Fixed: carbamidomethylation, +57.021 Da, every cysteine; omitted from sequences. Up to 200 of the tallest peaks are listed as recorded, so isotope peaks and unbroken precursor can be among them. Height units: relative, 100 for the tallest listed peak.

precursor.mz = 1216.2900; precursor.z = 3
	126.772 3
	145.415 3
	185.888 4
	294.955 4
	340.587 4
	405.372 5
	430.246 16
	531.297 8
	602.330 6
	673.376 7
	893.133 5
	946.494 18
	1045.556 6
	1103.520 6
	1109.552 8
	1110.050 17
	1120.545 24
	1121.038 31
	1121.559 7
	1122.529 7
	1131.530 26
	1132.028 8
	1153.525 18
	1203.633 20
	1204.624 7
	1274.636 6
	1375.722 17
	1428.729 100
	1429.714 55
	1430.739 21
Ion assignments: 430.246 y4 | 531.297 y5 +T | 602.330 y6 +A | 673.376 y7 +A | 946.494 y10 +AAM | 1045.556 y11 +V | 1203.633 y13 +GT | 1274.636 y14 +A | 1375.722 y15 +T | 1109.552 y23(2+) | 1429.714 b15 | 1110.050 y23(2+) M+1
Putative IDs:
#1 MAASEAAVVSSPSLKTDTSPVLETAGTVAAMAATPSAR (confidence 90%)
Chemical formula: C153H260N42O56S2
Share of listed intensity explained: 39%
Source protein: Pseudouridylate synthase TRUB1 (TRUB1, Q8WWH5)
Protein positions: 1-38
Measured neutral mass: 3645.848 Da
Order taken from the database: M1-K15, T16-E23, G26-T27, A29-M31, P35-R38

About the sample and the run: Organism: Homo sapiens. The proteins were cleaved with trypsin. Fragmentation: HCD.